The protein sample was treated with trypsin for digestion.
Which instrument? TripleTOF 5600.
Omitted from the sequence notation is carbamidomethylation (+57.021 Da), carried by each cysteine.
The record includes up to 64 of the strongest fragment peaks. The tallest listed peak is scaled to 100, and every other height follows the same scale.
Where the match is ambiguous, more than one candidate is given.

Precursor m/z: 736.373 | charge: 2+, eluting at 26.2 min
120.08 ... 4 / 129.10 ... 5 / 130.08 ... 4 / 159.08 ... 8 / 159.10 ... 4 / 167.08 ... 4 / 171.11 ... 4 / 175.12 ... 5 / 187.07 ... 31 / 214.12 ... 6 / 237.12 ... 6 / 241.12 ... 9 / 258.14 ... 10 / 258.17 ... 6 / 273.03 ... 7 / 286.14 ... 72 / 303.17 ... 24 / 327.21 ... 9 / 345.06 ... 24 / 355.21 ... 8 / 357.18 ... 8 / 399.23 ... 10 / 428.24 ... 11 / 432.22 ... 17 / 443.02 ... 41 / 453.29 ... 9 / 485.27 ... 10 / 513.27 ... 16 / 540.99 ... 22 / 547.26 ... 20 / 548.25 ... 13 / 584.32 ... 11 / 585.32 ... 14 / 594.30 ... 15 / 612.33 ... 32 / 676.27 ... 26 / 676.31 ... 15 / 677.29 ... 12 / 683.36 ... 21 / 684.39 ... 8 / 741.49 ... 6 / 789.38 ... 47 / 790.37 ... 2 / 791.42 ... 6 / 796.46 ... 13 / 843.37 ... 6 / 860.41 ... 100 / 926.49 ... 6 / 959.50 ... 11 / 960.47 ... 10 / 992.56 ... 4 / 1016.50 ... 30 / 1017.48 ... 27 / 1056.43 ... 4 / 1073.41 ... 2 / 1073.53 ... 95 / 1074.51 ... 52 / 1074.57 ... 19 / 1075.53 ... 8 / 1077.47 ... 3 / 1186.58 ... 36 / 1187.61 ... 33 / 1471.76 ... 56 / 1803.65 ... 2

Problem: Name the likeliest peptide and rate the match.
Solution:
1. DAVLGGVALEDEQR | very strong

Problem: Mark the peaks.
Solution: 860.41 is y7, 1073.53 is y10, 286.14 is b3, 789.38 is y6, 612.33 is b7, 187.07 is b2, 1016.50 is y9, 303.17 is y2, 683.36 is b8, 547.26 is y4, 432.22 is y3, 513.27 is b6, 796.46 is b9, 399.23 is b4, 258.14 is a3, 327.21 is int(VLGG), 214.12 is int(GGV), 843.37 is y7-NH3, 175.12 is y1, 171.11 is int(AV)

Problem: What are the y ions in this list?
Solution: y1, y2, y3, y4, y6, y7, y9 and y10.

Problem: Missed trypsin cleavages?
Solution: No site was missed.